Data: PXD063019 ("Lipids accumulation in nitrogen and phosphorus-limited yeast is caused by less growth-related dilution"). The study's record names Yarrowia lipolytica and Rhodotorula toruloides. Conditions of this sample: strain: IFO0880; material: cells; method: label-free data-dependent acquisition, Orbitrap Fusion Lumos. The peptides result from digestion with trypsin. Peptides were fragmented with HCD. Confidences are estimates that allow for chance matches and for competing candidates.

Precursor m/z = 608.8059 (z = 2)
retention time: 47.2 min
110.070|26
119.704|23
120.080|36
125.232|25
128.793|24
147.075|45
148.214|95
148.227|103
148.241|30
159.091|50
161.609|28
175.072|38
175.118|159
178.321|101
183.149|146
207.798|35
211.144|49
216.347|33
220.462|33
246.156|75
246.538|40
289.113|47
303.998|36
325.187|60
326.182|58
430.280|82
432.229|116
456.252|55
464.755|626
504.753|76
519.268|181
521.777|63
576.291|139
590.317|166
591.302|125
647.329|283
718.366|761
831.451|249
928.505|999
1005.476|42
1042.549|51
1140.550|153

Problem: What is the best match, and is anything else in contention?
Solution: SSNPLAQSWAR, secure

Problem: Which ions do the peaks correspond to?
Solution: 147.075 = a2 | 159.091 = imm W | 175.072 = b2 | 175.118 = y1 | 183.149 = internal-PL-28 | 211.144 = internal-PL | 246.156 = y2 | 289.113 = b3 | 325.187 = internal-NPL | 432.229 = y3 | 464.755 = y8^2 | 519.268 = y4 | 521.777 = y9^2 | 647.329 = y5 | 718.366 = y6 | 831.451 = y7 | 928.505 = y8 | 1042.549 = y9

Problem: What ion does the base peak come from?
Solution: m/z 928.505 is due to y8, that is, the last 8 residues (PLAQSWAR), charge 1+.

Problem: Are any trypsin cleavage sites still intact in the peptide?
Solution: It has none.